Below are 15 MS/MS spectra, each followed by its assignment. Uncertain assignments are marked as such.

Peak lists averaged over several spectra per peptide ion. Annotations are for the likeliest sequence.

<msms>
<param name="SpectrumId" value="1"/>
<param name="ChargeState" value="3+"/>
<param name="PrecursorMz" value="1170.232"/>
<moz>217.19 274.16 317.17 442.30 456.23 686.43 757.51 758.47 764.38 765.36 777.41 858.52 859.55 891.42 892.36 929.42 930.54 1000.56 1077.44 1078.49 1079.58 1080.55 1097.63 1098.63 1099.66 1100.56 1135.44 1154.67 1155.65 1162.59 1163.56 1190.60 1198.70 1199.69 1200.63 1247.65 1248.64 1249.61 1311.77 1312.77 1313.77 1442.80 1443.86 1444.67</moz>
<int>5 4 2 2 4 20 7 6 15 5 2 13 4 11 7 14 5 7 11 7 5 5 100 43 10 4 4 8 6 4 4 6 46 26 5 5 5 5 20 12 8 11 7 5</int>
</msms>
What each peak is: 274.16: b2; 442.30: y4-H2O; 686.43: y6; 757.51: y7; 764.38: b7; 765.36: b7+i; 858.52: y8; 859.55: y8+i; 929.42: y9; 930.54: y9+i; 1000.56: y10; 1080.55: y11-NH3; 1097.63: y11; 1098.63: y11+i; 1198.70: y12; 1199.69: y12+i; 1247.65: b12; 1248.64: b12+i; 1311.77: y13; 1312.77: y13+i; 1442.80: y14; 1443.86: y14+i
Interpretation: LC[+57.0215]SSSTQPASDIYEDEGILMITPAATAPELTAR
Reliability: fairly high, 90%
Modified residues: carbamidomethylation on C2
Monoisotopic mass: 3507.6749 Da
Bond coverage: 12 of 32
From protein: Leu/Ile/Val-binding protein (livJ, P0AD96)
Protein's organism: Escherichia coli

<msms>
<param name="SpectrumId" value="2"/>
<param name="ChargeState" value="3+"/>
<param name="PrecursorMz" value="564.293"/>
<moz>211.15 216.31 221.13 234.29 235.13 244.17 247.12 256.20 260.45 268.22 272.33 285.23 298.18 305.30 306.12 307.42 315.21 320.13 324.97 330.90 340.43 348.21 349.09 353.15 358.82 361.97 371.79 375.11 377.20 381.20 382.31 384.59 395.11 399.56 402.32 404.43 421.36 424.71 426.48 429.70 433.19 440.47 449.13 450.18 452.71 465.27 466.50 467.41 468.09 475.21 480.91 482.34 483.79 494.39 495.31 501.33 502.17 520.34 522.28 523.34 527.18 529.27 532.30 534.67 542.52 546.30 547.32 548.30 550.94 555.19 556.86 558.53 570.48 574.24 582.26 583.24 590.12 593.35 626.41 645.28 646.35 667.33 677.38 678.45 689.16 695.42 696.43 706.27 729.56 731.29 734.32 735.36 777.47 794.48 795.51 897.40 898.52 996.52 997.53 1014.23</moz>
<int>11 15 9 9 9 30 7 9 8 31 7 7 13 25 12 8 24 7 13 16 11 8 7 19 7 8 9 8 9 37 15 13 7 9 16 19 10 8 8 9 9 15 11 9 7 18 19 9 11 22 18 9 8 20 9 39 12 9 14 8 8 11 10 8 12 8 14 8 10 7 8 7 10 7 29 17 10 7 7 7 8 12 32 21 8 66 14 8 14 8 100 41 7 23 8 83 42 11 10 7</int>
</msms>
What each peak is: 234.29: y2; 244.17: b2; 298.18: b3-NH3; 305.30: y3; 315.21: b3; 358.82: y8-H2O²⁺; 395.11: b4-NH3; 404.43: y4; 475.21: y5; 555.19: y11²⁺; 558.53: p-H2O³⁺; 582.26: b6; 677.38: y7; 689.16: y14²⁺; 695.42: b7; 696.43: b7+i; 729.56: b15²⁺; 734.32: y8; 735.36: y8+i; 777.47: b8-NH3; 794.48: b8; 795.51: b8+i; 897.40: y9; 898.52: y9+i; 996.52: y10
Interpretation: NEAPLGIVYGSDAVASK
Reliability: high, 99%
Modified residues: none
Monoisotopic mass: 1689.8574 Da
Bond coverage: 11 of 16
From protein: Molybdate-binding protein ModA (modA, P37329)
Protein's organism: Escherichia coli

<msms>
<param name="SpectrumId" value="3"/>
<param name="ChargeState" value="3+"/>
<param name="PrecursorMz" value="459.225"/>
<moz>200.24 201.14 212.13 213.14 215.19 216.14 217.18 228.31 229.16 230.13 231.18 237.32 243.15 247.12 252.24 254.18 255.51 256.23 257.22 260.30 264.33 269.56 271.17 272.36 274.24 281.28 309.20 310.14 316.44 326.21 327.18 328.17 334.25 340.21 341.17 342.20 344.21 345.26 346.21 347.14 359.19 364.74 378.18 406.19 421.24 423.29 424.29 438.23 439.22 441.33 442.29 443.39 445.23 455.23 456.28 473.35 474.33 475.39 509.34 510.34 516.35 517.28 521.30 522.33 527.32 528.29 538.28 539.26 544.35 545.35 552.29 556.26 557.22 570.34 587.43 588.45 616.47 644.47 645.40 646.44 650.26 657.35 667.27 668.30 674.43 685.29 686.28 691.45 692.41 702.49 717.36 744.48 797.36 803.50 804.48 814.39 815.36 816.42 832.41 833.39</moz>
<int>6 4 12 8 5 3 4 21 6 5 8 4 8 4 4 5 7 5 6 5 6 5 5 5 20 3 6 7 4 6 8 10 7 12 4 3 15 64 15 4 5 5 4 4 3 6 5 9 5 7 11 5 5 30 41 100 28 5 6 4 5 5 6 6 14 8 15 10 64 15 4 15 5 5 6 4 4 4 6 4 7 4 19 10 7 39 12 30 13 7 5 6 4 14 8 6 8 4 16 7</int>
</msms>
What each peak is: 274.24: y2; 309.20: b3-H2O; 327.18: b3; 345.26: y3; 438.23: b4-NH3; 455.23: b4; 456.28: y4-NH3; 473.35: y4; 474.33: y4+i; 527.32: y5-NH3; 538.28: b5-H2O; 544.35: y5; 545.35: y5+i; 556.26: b5; 557.22: b5+i; 667.27: b6-H2O; 668.30: b6-H2O+i; 685.29: b6; 686.28: b6+i; 691.45: y6; 692.41: y6+i; 832.41: b7; 833.39: b7+i
Interpretation: DPNQTEFAQAVR
Reliability: high, 99%
Modified residues: none
Monoisotopic mass: 1374.6528 Da
Bond coverage: 8 of 11
From protein: NADP-specific glutamate dehydrogenase (gdhA, P00370)
Protein's organism: Escherichia coli

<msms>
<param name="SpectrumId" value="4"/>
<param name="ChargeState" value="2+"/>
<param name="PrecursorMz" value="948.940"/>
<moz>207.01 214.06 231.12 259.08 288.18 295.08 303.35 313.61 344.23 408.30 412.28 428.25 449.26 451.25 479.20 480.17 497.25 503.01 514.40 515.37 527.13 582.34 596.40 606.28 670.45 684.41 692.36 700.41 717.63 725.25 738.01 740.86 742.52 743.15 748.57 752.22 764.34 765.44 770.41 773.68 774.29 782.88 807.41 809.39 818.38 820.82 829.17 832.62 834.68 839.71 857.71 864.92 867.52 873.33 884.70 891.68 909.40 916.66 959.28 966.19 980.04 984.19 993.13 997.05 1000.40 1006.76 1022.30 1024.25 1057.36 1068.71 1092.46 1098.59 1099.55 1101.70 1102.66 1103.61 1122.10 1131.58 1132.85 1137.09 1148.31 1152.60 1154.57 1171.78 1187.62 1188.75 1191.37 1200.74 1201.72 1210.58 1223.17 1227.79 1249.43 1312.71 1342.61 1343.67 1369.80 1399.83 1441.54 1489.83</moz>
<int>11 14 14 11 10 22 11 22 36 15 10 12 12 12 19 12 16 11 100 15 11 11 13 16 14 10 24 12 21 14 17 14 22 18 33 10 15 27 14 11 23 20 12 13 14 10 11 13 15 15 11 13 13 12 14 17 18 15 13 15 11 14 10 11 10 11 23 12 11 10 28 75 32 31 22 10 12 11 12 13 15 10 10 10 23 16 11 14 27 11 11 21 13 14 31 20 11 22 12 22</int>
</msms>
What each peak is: 288.18: y2; 295.08: b2; 408.30: b3; 514.40: y4; 515.37: y4+i; 670.45: b5; 742.52: y6; 1098.59: y10; 1099.55: y10+i; 1227.79: y11; 1342.61: y12; 1343.67: y12+i; 1489.83: y13
Interpretation: M[+15.9949]M[+15.9949]LFDEPTSALDPELR
Reliability: high, 99%
Modified residues: oxidation on M1 and oxidation on M2
Monoisotopic mass: 1895.8645 Da
Bond coverage: 8 of 15
From protein: Glutamine transport ATP-binding protein GlnQ (glnQ, P10346)
Protein's organism: Escherichia coli

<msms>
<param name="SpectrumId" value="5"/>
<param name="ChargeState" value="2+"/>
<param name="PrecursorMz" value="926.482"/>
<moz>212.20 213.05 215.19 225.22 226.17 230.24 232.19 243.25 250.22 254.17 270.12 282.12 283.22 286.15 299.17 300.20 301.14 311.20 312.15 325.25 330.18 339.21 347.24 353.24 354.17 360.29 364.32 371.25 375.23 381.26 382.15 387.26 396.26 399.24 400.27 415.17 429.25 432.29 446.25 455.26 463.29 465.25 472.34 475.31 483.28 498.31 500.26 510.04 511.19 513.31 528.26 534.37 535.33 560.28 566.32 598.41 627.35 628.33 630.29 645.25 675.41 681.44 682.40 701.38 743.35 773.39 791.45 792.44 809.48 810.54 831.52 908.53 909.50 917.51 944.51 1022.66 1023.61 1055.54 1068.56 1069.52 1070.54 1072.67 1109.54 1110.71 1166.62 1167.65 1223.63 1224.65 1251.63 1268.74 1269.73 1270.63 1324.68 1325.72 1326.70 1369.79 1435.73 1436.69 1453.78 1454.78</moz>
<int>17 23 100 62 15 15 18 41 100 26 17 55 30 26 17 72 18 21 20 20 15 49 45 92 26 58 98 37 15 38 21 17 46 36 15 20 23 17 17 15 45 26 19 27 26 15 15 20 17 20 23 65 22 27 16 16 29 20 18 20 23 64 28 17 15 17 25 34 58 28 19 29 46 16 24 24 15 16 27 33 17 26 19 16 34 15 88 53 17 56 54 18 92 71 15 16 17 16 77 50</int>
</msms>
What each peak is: 311.20: a3; 339.21: b3; 360.29: y3; 396.26: b4; 455.26: a5; 465.25: b5-H2O; 475.31: y4; 483.28: b5; 566.32: b6-H2O; 681.44: b7; 682.40: b7+i; 831.52: y7; 908.53: b9; 917.51: p-H2O²⁺; 944.51: y8; 1055.54: y9-NH3; 1072.67: y9; 1268.74: y11; 1269.73: y11+i; 1369.79: y12
Interpretation: Q[-17.0265]VQGSTPVQLNLEN[+0.9840]GKR
Reliability: high, 99%
Modified residues: cyclisation to pyroglutamate on Q1 and deamidation on N14
Monoisotopic mass: 1850.9486 Da
Bond coverage: 10 of 16
From protein: Multidrug resistance protein MdtE (mdtE, P37636)
Protein's organism: Escherichia coli

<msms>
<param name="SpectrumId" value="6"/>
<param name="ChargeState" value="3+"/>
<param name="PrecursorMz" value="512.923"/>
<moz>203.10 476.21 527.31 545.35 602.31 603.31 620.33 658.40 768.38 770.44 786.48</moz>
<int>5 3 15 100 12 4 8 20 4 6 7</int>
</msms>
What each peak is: 203.10: b2; 476.21: b5; 527.31: y5-H2O; 545.35: y5; 602.31: b7-H2O; 603.31: b7-H2O+i; 620.33: b7; 658.40: y6; 786.48: y7
Interpretation: MASVSSGMQLPPGFK
Reliability: fairly high, 90%
Modified residues: none
Monoisotopic mass: 1535.7476 Da
Bond coverage: 6 of 14
From protein: Nucleoid-associated protein YbaB (ybaB, P0A8B5)
Protein's organism: Escherichia coli

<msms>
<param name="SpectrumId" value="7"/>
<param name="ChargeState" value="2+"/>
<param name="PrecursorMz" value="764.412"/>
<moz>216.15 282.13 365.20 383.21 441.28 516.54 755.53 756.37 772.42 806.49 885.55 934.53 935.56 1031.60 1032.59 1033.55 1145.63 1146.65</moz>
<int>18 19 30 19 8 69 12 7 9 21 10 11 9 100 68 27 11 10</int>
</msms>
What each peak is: 282.13: b3; 365.20: b4-H2O; 383.21: b4; 516.54: y9²⁺; 755.53: p-H2O²⁺; 806.49: y7; 934.53: y8; 1031.60: y9; 1032.59: y9+i; 1145.63: y10; 1146.65: y10+i
Interpretation: Q[-17.0265]AVTNPQNTLFAIK
Reliability: fairly high, 90%
Modified residues: cyclisation to pyroglutamate on Q1
Monoisotopic mass: 1526.8093 Da
Bond coverage: 5 of 13
From protein: Chaperone protein DnaK (dnaK, P0A6Y8)
Protein's organism: Escherichia coli

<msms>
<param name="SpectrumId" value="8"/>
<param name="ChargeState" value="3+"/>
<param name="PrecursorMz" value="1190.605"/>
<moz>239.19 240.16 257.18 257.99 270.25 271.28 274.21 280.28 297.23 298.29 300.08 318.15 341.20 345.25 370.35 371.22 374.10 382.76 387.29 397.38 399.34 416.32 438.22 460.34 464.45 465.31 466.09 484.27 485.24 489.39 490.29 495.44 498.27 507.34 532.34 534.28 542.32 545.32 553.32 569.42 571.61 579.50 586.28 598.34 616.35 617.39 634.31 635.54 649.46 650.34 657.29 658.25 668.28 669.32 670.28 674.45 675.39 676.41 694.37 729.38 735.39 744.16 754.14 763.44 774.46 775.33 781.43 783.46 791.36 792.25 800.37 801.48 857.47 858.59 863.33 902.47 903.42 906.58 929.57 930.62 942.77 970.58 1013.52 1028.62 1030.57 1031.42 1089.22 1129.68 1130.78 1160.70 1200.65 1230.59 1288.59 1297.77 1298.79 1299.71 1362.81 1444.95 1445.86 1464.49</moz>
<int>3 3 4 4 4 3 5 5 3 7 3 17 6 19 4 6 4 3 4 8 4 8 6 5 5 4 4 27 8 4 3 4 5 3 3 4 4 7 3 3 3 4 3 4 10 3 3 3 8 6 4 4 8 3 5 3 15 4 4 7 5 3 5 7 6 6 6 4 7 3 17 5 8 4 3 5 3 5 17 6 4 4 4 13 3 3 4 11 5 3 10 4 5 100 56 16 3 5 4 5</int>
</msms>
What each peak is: 270.25: y2-H2O; 416.32: y3; 545.32: y4; 553.32: b6; 598.34: y5-H2O; 616.35: y5; 617.39: y5+i; 668.28: b7; 669.32: b7+i; 729.38: y6; 763.44: b8-H2O; 781.43: b8; 783.46: y7-NH3; 800.37: y7; 801.48: y7+i; 929.57: y8; 930.62: y8+i; 1028.62: y9; 1129.68: y10; 1130.78: y10+i; 1200.65: y11; 1297.77: y12; 1298.79: y12+i
Interpretation: ALPSIADIPLYDADVQQEEGFPATVEALAEQIR
Reliability: fairly high, 90%
Modified residues: none
Monoisotopic mass: 3568.7937 Da
Bond coverage: 13 of 32
From protein: Quinone reductase (chrR, P0AGE6)
Protein's organism: Escherichia coli

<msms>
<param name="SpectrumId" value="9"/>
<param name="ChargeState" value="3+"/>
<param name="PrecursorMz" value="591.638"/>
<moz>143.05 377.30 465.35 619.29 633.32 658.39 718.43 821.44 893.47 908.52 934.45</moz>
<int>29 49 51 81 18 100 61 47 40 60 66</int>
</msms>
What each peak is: 377.30: y3; 465.35: b4; 619.29: y11²⁺; 633.32: b12-H2O²⁺; 658.39: y6; 718.43: b7-H2O; 821.44: y7; 908.52: y8
Interpretation: DHLVATVESYAPLMAR
Reliability: fairly high, 90%
Modified residues: none
Monoisotopic mass: 1771.8927 Da
Bond coverage: 6 of 15
From protein: D-2-hydroxyglutarate dehydrogenase (ydiJ, P77748)
Protein's organism: Escherichia coli

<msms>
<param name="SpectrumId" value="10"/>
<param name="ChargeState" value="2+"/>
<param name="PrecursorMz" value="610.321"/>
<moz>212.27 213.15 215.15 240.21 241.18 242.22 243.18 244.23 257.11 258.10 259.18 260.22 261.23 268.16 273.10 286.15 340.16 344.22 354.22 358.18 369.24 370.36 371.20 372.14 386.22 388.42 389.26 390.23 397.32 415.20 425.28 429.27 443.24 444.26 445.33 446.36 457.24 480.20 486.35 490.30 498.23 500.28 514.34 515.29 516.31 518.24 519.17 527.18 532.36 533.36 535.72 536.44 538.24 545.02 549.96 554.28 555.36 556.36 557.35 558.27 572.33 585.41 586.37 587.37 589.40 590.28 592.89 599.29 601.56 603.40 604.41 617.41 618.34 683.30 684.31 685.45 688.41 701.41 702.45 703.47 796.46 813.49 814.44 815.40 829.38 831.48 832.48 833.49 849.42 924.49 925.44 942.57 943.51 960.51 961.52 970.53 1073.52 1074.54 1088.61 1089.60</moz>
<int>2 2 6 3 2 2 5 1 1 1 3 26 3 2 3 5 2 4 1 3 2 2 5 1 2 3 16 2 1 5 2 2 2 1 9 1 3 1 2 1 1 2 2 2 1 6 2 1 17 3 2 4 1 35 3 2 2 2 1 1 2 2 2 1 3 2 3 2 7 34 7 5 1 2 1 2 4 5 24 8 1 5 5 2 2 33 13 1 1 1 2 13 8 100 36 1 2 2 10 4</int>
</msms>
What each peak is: 260.22: b2 or y2; 370.36: y3-H2O; 389.26: b3; 390.23: b3+i; 445.33: y4; 446.36: y4+i; 514.34: y5-H2O; 518.24: b4; 519.17: b4+i; 532.36: y5; 533.36: y5+i; 545.02: y10²⁺; 586.37: y6-NH3; 603.40: y6; 604.41: y6+i; 617.41: b5; 618.34: b5+i; 685.45: y7-NH3; 688.41: b6; 702.45: y7; 703.47: y7+i; 813.49: y8-H2O; 831.48: y8; 832.48: b8; 833.49: b8+i; 942.57: y9-H2O or b9-H2O; 960.51: y9; 961.52: y9+i; 1073.52: b10; 1074.54: b10+i; 1088.61: y10; 1089.60: y10+i
Interpretation: MKEEVASGQIK
Reliability: high, 99%
Modified residues: none
Monoisotopic mass: 1218.6278 Da
Bond coverage: 9 of 10
From protein: Multidrug resistance protein MdtE (mdtE, P37636)
Protein's organism: Escherichia coli

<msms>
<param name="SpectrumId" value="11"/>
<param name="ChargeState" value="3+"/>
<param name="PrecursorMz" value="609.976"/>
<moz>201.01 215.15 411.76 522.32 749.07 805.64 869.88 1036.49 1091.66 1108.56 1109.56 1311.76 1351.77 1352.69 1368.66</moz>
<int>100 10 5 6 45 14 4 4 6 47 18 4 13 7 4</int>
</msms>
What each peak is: 201.01: b2; 411.76: y7²⁺; 749.07: y13-H2O²⁺; 805.64: y14-H2O²⁺ or y7-NH3; 869.88: y15-H2O²⁺; 1091.66: y10-H2O; 1351.77: y12; 1352.69: y12+i
Interpretation: AEIYNKDGN[+0.9840]KVDLYGK
Reliability: medium, 75%
Close rivals: AEIYN[+0.9840]KDGNKVDLYGK, very low, 15%
These differ only in where the modification sits.
From protein: Outer membrane porin F (ompF, P02931)
Protein's organism: Escherichia coli

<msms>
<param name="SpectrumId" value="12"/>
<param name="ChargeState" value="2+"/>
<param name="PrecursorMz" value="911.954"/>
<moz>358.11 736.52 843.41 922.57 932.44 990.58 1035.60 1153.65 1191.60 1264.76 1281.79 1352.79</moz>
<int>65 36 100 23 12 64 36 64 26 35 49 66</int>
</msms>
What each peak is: 358.11: b3; 843.41: y7; 990.58: y8; 1153.65: y9; 1281.79: y10; 1352.79: y11
Interpretation: LDELAQYFPHGLEYK
Reliability: fairly high, 90%
Modified residues: none
Monoisotopic mass: 1821.8938 Da
Bond coverage: 6 of 14
From protein: Probable aminoglycoside efflux pump (acrD, P24177)
Protein's organism: Escherichia coli

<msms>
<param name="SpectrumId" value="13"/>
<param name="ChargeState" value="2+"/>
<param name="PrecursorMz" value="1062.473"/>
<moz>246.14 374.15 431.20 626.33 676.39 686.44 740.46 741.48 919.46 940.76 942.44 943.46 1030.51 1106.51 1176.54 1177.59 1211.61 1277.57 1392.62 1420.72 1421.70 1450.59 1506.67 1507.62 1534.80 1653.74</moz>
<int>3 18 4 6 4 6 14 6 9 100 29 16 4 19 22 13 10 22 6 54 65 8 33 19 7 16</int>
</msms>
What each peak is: 740.46: y6; 741.48: y6+i; 940.76: y17²⁺; 942.44: y8; 943.46: y8+i; 1176.54: y10; 1177.59: y10+i; 1277.57: y11; 1392.62: y12; 1506.67: y14; 1507.62: y14+i; 1653.74: y15
Interpretation: MLPEFGGDTAYSDDFFVGR
Reliability: fairly high, 90%
Modified residues: none
Monoisotopic mass: 2122.9306 Da
Bond coverage: 8 of 18
From protein: Outer membrane porin F (ompF, P02931)
Protein's organism: Escherichia coli

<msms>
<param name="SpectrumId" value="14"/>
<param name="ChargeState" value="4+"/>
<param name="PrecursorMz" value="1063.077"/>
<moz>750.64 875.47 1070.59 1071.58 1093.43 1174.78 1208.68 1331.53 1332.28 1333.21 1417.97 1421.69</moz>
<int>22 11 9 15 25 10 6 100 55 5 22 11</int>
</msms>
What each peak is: 750.64: b14-H2O²⁺; 875.47: b8; 1070.59: y10; 1071.58: b10-H2O; 1093.43: y21²⁺; 1174.78: y22²⁺; 1331.53: y25²⁺
Interpretation: ALLHEPDVLTLTLTAPESYGIDAGQPLILHGVQVGQVIDR
Reliability: low, 60%

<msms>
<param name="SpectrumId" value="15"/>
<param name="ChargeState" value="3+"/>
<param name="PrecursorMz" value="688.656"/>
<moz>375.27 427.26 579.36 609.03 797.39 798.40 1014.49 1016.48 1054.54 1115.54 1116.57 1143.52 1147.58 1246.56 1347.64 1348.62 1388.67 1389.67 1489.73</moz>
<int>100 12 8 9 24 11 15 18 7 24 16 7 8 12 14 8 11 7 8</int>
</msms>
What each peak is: 375.27: y3; 609.03: y10²⁺; 1388.67: y12; 1389.67: y12+i; 1489.73: y13
Interpretation: NDLTMTGDYSNQHLVPMK
Reliability: low, 55%

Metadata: Organism: Escherichia coli. Frag. method: HCD. Fragment masses are of low resolution, good to about 0.5 m/z.